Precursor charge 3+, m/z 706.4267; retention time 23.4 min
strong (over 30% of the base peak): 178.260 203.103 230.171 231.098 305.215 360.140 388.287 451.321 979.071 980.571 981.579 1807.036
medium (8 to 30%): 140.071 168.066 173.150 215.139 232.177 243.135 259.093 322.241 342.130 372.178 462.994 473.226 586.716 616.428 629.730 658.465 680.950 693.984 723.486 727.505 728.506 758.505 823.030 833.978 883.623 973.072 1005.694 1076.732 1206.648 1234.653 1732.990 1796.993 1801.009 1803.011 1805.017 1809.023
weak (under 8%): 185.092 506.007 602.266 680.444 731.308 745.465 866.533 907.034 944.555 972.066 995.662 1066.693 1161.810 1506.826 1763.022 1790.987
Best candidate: TEELEEAK[+304.2071]K[+304.2071]K[+304.2071] - 99%
Modifications: a TMTpro tag on K8, a TMTpro tag on K9 and a TMTpro tag on K10
Elemental formula: C75[13C]21H164N16[15N]6O29
Error: +1.0 ppm
Bonds covered: 8 of 9
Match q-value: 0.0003
Neutral mass: 2116.258 Da
Fragment annotation: b2 231.098 | b3 360.140 | a2 203.103 | y1 451.321 | whole tag 305.215 | b8 1234.653 | b9(2+) 833.978 | y5(2+) 758.505 | y8(3+) 629.730 | internal-EEL 372.178 | b3-18 342.130 | y2 883.623 | y6(2+) 823.030 | b4 473.226 | y4(2+) 693.984 | y7(3+) 586.716 | a8 1206.648 | y3(2+) 658.465 | b5 602.266 | b6 731.308

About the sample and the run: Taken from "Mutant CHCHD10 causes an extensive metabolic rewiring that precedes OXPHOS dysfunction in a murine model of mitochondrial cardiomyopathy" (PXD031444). Sample source (organism): Mus musculus. Recorded for this sample: material: heart. The digestion used trypsin. MS2 spectra: HCD, acquired on Orbitrap Fusion Lumos.